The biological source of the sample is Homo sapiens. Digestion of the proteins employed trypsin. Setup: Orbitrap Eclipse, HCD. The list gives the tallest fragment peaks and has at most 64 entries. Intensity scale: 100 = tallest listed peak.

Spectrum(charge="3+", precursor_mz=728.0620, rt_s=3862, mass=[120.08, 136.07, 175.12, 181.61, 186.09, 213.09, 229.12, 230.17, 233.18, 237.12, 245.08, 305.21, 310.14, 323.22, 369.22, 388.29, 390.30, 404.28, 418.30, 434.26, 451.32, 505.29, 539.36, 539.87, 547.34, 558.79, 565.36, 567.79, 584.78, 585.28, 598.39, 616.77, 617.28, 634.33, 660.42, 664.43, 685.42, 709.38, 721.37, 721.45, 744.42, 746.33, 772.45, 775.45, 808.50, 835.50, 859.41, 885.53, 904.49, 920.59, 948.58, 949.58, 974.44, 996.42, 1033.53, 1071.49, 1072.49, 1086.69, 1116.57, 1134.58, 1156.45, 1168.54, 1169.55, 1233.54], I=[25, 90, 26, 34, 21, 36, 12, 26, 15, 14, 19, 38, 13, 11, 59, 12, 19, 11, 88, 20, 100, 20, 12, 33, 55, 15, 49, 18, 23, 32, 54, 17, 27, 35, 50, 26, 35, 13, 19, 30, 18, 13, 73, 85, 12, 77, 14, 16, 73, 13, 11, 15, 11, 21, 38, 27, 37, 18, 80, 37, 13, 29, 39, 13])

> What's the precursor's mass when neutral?
It comes to 2181.164 Da, via (m/z − 1.00728) × 3.

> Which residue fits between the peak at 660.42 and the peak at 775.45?
Between the peaks lies a gap of 115.03, matching aspartate (D), for which the residue mass is 115.03.

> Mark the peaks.
451.32 is y1 +K(+304.21) | 598.39 is y2 +F | 685.42 is y3 +S | 772.45 is y4 +S | 885.53 is y5 +L | 418.30 is b1 +(+304.21)-L | 547.34 is b2 +E | 660.42 is b3 +I | 775.45 is b4 +D | 904.49 is b5 +E | 1033.53 is b6 +E | 1134.58 is b7 +T | 1116.57 is b7-H2O | 390.30 is a1 | 229.12 is int. ID | 245.08 is int. DE | 120.08 is Imm-F | 136.07 is Imm-Y | 305.21 is tag ion

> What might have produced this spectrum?
(+304.21)-LEIDEETYLSSFK(+304.21)
Confidence in the match: 0.99

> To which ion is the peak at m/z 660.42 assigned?
The signal at m/z 660.42 corresponds to b3, namely the first 3 residues (LEI), charge 1+.

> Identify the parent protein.
Exosome RNA helicase MTR4 (MTREX, P42285), residues 951 to 963.